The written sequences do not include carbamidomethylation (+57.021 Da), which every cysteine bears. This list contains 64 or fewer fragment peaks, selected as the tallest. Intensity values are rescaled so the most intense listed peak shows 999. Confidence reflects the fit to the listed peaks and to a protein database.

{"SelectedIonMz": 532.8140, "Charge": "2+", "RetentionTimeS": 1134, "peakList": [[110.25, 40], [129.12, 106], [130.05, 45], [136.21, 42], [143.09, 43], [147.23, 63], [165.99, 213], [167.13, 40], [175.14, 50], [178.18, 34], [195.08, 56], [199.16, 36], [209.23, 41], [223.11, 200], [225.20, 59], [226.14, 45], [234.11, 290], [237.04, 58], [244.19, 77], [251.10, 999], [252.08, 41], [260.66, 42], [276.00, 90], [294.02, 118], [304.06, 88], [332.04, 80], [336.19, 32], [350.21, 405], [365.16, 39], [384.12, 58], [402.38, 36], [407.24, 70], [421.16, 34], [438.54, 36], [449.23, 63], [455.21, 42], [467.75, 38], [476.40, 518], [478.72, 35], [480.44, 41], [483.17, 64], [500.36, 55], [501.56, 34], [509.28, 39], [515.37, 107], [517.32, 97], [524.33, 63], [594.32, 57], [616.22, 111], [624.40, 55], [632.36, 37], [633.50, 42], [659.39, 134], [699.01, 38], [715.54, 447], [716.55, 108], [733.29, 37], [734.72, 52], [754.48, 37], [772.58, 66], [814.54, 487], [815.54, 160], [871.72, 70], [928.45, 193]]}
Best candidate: LHVVVNAANK - firm, 99%
Mods: none | Molecular formula: C47H81N15O13 | Calculated monoisotopic mass: 1063.6138 Da | Protein: aminomethyltransferase (gcvT, A0A2N9AXB7) | Location: 131-140 | Residues the ladder does not order: N6-A7, A8-N9
Fragment ions:
147.23  y1
517.32  y5
616.22  y6
715.54  y7
814.54  y8
476.40  y9^2
251.10  b2
350.21  b3
449.23  b4
733.29  b7
129.12  y1-18
244.19  y2-17
234.11  b2-17
223.11  a2
110.25  imm(H)
716.55  y7 isotope
815.54  y8 isotope

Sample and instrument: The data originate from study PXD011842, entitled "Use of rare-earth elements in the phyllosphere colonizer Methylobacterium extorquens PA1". The specimen is from Methylorubrum extorquens PA1. Sample details: strain: PA1; material: bacterial cells. Proteolysis: trypsin. Instrument = Orbitrap Fusion; fragmentation = HCD. MS2 resolution: low (0.5 m/z tolerance).